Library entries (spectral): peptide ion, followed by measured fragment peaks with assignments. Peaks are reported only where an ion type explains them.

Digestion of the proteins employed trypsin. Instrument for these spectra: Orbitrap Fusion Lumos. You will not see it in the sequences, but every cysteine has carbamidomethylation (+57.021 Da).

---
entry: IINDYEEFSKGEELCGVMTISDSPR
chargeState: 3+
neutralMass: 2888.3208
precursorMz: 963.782
mz: [120.080, 133.043, 136.075, 175.118, 199.180, 216.134, 218.059, 227.175, 228.133, 230.077, 255.145, 259.091, 272.171, 293.111, 317.127, 343.160, 359.202, 393.138, 422.152, 456.242, 474.227, 506.224, 522.178, 561.260, 674.347, 775.392, 888.424, 906.433, 1005.492, 1044.501, 1062.520, 1222.551, 1335.648, 1464.667, 1650.752, 1778.825, 2549.093]
abundance: [4, 5, 11, 13, 72, 10, 6, 26, 6, 13, 15, 7, 11, 8, 7, 8, 67, 16, 4, 9, 7, 5, 8, 40, 31, 62, 5, 100, 13, 4, 74, 59, 17, 10, 27, 15, 7]
annotation: ["imm F", "imm C(cam)", "imm Y", "y1", "a2", "internal SK", "internal CG", "b2", "internal IN", "internal ND", "y2-NH3", "internal EE", "y2", "internal YE", "internal CGV", "internal IND", "y3", "internal NDY", "internal YEE", "b4", "y4", "internal INDY", "internal NDYE", "y5", "y6", "y7", "y8-H2O", "y8", "y9", "y10-H2O", "y10", "y11", "y12", "y13", "y15", "y16", "y22"]
Certainty: very high

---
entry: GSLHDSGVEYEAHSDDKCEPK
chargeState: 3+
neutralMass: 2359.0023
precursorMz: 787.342
mz: [110.071, 129.102, 136.075, 147.112, 226.154, 240.134, 244.165, 251.149, 253.093, 355.198, 367.209, 395.201, 510.227, 533.240, 597.266, 636.273, 654.285, 661.337, 701.631, 753.352, 776.365, 850.347, 891.392, 917.379, 960.408, 978.420, 1058.926, 1097.469, 1115.482, 1174.508, 1186.518, 1245.543, 1478.619, 1763.772, 1850.779, 1947.805, 1965.814, 2085.875, 2102.874, 2103.866]
abundance: [100, 23, 21, 16, 25, 8, 89, 11, 31, 13, 33, 27, 28, 7, 10, 6, 11, 25, 33, 14, 8, 6, 10, 12, 9, 71, 9, 15, 58, 13, 28, 22, 15, 35, 48, 21, 55, 17, 22, 52]
annotation: ["imm H", "y1-H2O", "imm Y", "y1", "y2-H2O", "b3-H2O", "y2", "internal LH", "internal HD", "y3-H2O", "a4", "b4", "b5", "y4", "b6", "b7-H2O", "b7", "y5", "y18(3+)", "b8", "y6", "b16(2+)", "y7", "y16-NH3(2+)", "y8-H2O", "y8", "b19(2+)", "y9-H2O", "y9", "b11", "y10", "b12", "y12", "y15", "y16", "y17-H2O", "y17", "y18-NH3", "y18", "y18+i"]
Certainty: very high

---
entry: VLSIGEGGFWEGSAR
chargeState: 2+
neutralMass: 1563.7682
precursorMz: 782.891
mz: [120.081, 171.112, 173.128, 175.119, 183.112, 185.165, 187.071, 201.123, 213.159, 246.155, 258.145, 282.180, 300.155, 300.191, 387.186, 390.210, 395.266, 519.251, 705.331, 852.398, 909.420, 966.441, 1077.481, 1095.482, 1134.495, 1152.504, 1265.590, 1352.619]
abundance: [3, 2, 24, 9, 2, 28, 2, 10, 22, 2, 3, 26, 2, 19, 2, 17, 2, 10, 16, 8, 15, 54, 2, 18, 3, 100, 14, 37]
annotation: ["imm F", "internal IG", "internal LS-CO", "y1", "internal LS-H2O", "a2", "internal GE", "internal LS", "b2", "y2", "internal SIG", "b3-H2O", "internal IGE", "b3", "internal SIGE", "y4", "b4-H2O", "y5", "y6", "y7", "y8", "y9", "y10-H2O", "y10", "y11-H2O", "y11", "y12", "y13"]
Certainty: very high

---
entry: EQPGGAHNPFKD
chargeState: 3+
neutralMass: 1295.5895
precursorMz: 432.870
mz: [102.055, 110.071, 120.081, 186.087, 212.103, 240.098, 241.080, 258.107, 262.139, 283.141, 323.144, 359.169, 373.223, 409.205, 420.200, 506.259, 534.240, 620.302, 942.442, 1039.496]
abundance: [28, 20, 14, 24, 38, 51, 13, 15, 49, 13, 10, 7, 14, 7, 35, 50, 100, 16, 57, 54]
annotation: ["a1", "imm H", "imm F", "internal GGA", "internal PGG", "b2-H2O", "b2-NH3", "b2", "y2", "internal QPG", "internal AHN", "internal NPF", "internal PFK", "y3", "internal AHNP", "y4", "internal PGGAHN", "y5", "y9", "y10"]
Certainty: very high

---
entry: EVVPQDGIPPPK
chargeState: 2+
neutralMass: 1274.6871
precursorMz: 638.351
mz: [129.102, 147.112, 201.123, 211.107, 226.118, 227.139, 229.118, 244.165, 310.177, 341.146, 341.218, 398.166, 438.269, 511.250, 608.305, 723.399, 834.433, 851.460, 931.483, 948.513, 1047.581]
abundance: [4, 4, 27, 10, 8, 5, 34, 9, 5, 9, 17, 5, 92, 11, 3, 12, 3, 5, 9, 100, 5]
annotation: ["y1-H2O", "y1", "a2", "b2-H2O", "internal PQ", "y2-NH3", "b2", "y2", "b3-H2O", "internal PQD", "y3", "internal PQDG", "y4", "internal PQDGI", "internal PQDGIP", "y7", "y8-NH3", "y8", "y9-NH3", "y9", "y10"]
Certainty: very high